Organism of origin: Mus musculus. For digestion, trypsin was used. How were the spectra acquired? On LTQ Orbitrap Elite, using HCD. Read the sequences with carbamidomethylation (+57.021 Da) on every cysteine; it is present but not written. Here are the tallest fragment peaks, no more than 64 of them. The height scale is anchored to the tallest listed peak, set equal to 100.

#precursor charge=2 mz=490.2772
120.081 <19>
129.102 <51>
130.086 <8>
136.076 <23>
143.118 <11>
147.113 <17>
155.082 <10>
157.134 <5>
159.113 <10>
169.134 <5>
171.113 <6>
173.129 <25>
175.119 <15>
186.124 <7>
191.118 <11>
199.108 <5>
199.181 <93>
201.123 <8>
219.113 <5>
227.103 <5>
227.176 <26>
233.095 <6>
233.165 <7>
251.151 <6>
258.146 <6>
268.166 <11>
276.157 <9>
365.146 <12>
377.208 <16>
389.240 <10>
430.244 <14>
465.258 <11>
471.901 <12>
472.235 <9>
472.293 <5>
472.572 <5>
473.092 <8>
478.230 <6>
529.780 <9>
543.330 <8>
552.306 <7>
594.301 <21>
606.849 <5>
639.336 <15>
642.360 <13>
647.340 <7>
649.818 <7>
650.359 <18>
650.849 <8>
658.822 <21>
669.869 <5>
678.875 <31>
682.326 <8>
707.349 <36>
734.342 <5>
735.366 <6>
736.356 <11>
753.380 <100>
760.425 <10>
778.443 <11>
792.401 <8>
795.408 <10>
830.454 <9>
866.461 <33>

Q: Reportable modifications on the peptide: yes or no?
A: None.

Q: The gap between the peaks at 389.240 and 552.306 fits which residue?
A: The gap amounts to 163.066; the matching residue is tyrosine (Y) at residue mass 163.063.

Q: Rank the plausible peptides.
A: LLNSYLEK
Assignment confidence: firm

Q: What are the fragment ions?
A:
* 753.380 = y6
* 199.181 = a2
* 129.102 = y1-H2O
* 866.461 = y7
* 227.176 = b2
* 136.076 = imm Y
* 147.113 = y1
* 639.336 = y5
* 365.146 = internal NSY
* 736.356 = y6-NH3
* 389.240 = y3
* 276.157 = y2
* 130.086 = y1-NH3
* 552.306 = y4
* 478.230 = internal LNSY
* 735.366 = y6-H2O
* 258.146 = y2-H2O

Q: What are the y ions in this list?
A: y1, y2, y3, y4, y5, y6 and y7.